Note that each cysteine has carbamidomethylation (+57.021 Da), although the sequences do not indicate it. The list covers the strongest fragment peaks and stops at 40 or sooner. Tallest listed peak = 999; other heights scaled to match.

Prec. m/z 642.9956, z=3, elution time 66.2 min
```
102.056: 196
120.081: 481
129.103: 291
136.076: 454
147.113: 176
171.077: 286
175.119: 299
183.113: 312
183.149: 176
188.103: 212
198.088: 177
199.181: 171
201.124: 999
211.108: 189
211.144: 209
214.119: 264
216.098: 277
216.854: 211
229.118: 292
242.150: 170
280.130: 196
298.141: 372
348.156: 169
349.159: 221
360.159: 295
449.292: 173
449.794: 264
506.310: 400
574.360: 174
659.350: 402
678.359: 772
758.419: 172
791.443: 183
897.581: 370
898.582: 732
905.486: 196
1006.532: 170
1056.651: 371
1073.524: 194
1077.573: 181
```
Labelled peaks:
678.36  y6
120.08  imm. F
506.31  y4
175.12  y1
360.16  b7-H2O^2
216.10  b2
188.10  a2
102.06  imm. E
905.49  y8
791.44  y7
1077.57  y10
198.09  b2-H2O
1006.53  y9
Likeliest peptide: QSPASHEIATNLGDFALR (confidence 0.45); alternatively QSPASHEIATNLGDFAIR (confidence 0.45)
The I/L forms fit the peaks equally well.
Observed mass: 1925.965 Da

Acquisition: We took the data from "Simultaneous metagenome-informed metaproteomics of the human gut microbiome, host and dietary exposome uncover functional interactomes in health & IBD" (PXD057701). Species in the dataset: Homo sapiens and Mus musculus. Metagenome-informed metaproteomics of stool and mucosa was used to profile host, dietary and microbial proteins together in mice and humans under colonization, diet changes, antibiotic perturbation and inflammation. These runs are mouse stool samples taken at different days of an antibiotic (ampicillin) perturbation. Proteins were subjected to digestion with trypsin. Fragmented by HCD.